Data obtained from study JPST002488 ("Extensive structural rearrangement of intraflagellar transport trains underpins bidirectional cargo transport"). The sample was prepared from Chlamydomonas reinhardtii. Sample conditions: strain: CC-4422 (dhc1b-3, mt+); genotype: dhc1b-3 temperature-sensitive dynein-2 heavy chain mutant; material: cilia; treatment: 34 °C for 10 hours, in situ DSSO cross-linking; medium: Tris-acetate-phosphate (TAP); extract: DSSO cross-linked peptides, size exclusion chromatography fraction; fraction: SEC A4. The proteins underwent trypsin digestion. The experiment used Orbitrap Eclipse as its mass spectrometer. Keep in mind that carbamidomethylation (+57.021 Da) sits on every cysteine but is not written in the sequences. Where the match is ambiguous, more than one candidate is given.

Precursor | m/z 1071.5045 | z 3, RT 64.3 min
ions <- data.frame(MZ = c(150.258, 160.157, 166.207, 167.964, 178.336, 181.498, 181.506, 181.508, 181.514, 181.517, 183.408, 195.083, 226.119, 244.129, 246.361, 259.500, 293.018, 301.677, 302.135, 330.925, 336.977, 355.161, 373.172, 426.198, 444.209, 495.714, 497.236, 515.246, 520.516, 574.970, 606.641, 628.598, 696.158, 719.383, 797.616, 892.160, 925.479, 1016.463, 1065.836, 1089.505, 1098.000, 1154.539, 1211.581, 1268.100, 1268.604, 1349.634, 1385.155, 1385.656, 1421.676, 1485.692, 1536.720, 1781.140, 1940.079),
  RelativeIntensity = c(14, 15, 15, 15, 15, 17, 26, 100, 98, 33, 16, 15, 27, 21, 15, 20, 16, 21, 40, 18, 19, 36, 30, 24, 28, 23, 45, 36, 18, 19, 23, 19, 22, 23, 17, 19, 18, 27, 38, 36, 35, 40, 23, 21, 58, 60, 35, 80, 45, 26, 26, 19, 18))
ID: AATEAAYNLIYTLGQHQYDPDCYLFFK 90%
Modifications: only the fixed ones
Calculated monoisotopic mass: 3211.4961 Da
Error: -1.4 ppm
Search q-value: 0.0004
Protein's organism: Chlamydomonas reinhardtii
Identified fragments: 226.119 = b3-H2O | 244.129 = b3 | 302.135 = internal-ATE | 355.161 = b4-H2O | 373.172 = b4 | 426.198 = b5-H2O | 444.209 = b5 | 497.236 = b6-H2O | 515.246 = b6 | 1016.463 = y16^2 | 1065.836 = p-NH3^3 | 1089.505 = y8 | 1098.000 = y17^2 | 1154.539 = y18^2 | 1268.100 = y20^2 | 1268.604 = y20^2 iso1 | 1349.634 = y21^2 | 1385.155 = y22^2 | 1385.656 = y22^2 iso1